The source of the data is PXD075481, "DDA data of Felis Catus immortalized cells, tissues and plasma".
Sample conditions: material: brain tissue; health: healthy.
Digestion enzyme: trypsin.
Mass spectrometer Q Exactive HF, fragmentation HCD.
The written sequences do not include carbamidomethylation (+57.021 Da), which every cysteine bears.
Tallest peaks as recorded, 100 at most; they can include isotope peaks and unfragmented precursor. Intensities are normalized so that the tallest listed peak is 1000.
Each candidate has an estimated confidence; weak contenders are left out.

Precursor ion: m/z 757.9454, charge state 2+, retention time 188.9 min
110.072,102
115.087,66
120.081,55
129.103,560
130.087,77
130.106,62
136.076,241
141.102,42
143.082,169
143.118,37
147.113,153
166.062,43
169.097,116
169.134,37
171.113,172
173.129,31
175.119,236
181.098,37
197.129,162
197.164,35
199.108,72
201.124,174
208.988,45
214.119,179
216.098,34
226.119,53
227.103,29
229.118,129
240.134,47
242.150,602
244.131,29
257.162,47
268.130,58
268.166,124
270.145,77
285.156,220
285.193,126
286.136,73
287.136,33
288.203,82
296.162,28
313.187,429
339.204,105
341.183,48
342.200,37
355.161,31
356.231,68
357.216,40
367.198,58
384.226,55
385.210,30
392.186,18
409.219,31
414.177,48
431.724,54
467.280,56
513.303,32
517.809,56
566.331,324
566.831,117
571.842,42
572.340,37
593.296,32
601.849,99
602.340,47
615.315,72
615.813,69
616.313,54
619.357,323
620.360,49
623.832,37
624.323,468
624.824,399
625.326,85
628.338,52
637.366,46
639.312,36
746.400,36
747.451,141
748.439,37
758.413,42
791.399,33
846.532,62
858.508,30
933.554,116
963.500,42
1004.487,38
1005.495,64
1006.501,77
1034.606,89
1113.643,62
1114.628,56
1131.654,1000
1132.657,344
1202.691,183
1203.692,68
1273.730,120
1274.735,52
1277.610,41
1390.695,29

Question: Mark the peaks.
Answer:
175.12: y1
409.22: y3
619.36: y5
747.45: y6
933.55: y8
467.28: y8++
1034.61: y9
517.81: y9++
1131.65: y10
566.33: y10++
1202.69: y11
601.85: y11++
1273.73: y12
637.37: y12++
143.08: b2
242.15: b3
313.19: b4
384.23: b5
1113.64: y10-H2O
1114.63: y10-NH3
115.09: a2
285.19: a4
356.23: a5
141.10: int AP-CO
143.12: int AV-CO
169.10: int AP
171.11: int AV
181.10: int PT-H2O
199.11: int PT
240.13: int AAP
270.15: int APT
339.20: int VAAP
341.18: int AAPT
385.21: int PTSV
513.30: int PTSVK
120.08: immonium F
566.83: y10++ M+1
620.36: y5 M+1
1132.66: y10 M+1
1203.69: y11 M+1
1274.74: y12 M+1

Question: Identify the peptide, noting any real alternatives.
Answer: {"AAVAAPTSVKPIFSR": "near certain, 99%"}

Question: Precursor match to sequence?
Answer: +9.6 ppm, based on a calculated m/z of 757.9381.

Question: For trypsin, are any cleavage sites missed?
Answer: None.